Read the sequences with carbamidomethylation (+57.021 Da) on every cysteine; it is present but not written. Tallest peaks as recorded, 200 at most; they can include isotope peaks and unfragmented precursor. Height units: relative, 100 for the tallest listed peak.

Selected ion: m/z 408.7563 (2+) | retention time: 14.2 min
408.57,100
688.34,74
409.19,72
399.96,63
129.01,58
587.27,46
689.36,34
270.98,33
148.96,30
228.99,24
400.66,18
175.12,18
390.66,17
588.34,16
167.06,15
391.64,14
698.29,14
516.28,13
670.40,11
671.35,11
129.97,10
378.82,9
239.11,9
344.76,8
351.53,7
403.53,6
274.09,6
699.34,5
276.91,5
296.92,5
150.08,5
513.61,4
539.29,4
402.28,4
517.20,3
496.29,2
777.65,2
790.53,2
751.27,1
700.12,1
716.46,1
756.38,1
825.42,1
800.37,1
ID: KTANKVR
Assignment confidence: 99%
Lower-ranked matches: none close
Formula: C34H65N13O10
Mass error: +0.4 ppm
Intensity explained: 40%
Backbone bonds with an ion: 6 of 6
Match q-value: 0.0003
Observed mass: 815.498 Da
Residues the ladder does not order: none
Annotation: y1 at 175.12 | y2 at 274.09 | y3 at 402.28 | y4 at 516.28 | y5 at 587.27 | y6 at 688.34 | y6^2+ at 344.76 | y6-H2O at 670.40 | prec-H2O^2+ at 399.96 | prec-NH3^2+ at 400.66 | y4 13C at 517.20 | y5 13C at 588.34 | y6 13C at 689.36

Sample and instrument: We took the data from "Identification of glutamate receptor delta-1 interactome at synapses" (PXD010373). The sample material stems from Mus musculus. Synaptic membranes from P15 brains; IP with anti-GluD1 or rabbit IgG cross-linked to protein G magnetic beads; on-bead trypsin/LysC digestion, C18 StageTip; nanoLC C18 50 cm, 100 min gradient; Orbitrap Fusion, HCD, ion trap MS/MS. Experimental condition: strain: Swiss; material: brain synaptic membrane fraction; time: postnatal day 15; extract: immunoprecipitation, on-bead tryptic digest. Proteins were cut into peptides with trypsin. Acquisition: HCD on Orbitrap Fusion Lumos. Fragment masses are of low resolution, good to about 0.5 m/z.